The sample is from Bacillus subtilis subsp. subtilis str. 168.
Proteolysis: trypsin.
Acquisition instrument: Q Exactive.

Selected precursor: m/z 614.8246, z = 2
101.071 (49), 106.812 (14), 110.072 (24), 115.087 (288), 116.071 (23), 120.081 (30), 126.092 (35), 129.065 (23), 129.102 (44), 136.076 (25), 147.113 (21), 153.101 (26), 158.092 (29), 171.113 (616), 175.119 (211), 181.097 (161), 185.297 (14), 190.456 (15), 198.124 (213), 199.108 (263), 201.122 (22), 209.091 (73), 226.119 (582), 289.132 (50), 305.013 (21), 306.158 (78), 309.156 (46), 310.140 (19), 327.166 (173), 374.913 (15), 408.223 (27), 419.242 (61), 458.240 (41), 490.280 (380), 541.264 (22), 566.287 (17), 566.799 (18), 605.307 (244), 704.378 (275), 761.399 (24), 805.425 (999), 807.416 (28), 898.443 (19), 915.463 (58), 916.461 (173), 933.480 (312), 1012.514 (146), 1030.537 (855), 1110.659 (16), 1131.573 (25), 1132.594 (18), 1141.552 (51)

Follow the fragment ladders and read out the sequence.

Precursor at m/z 614.8246 and 2+, hence neutral mass 1227.635 Da.

Beginning at water plus a proton (19.018), read the y ions from the C-terminus:
y1 175.119: +156.101 = R
y2 306.158: +131.039 = M
y3 419.242: +113.084 = L/I
y4 490.280: +71.038 = A
y5 605.307: +115.027 = D
y6 704.378: +99.071 = V
y7 805.425: +101.047 = T
y8 933.480: +128.055 = Q
y9 1030.537: +97.057 = P
y10 1131.573: +101.036 = T
The last y ion falls 97.07 short of MH+, which corresponds to P

Answer: the peptide is PTPQTVDALMR, with calculated mass 1227.628 Da. The masses do not tell L from I, so that choice is not read from the ladders.

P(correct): 90%
Labelled peaks:
immonium Q: 101.071
y(1)-NH3: 158.092
a(2): 171.113
y(1): 175.119
b(2)-H2O: 181.097
int(PQ-CO): 198.124
b(2): 199.108
int(TV): 201.122
int(PQ): 226.119
y(2)-NH3: 289.132
y(2): 306.158
int(TPQ-H2O): 309.156
int(TPQ): 327.166
y(3): 419.242
y(8)-H2O^2+: 458.240
y(4): 490.280
int(PQTVD): 541.264
y(10)^2+: 566.287
y(5): 605.307
y(6): 704.378
y(7): 805.425
y(8)-H2O: 915.463
y(8)-NH3: 916.461
y(8): 933.480
y(9)-H2O: 1012.514
y(9): 1030.537
y(10): 1131.573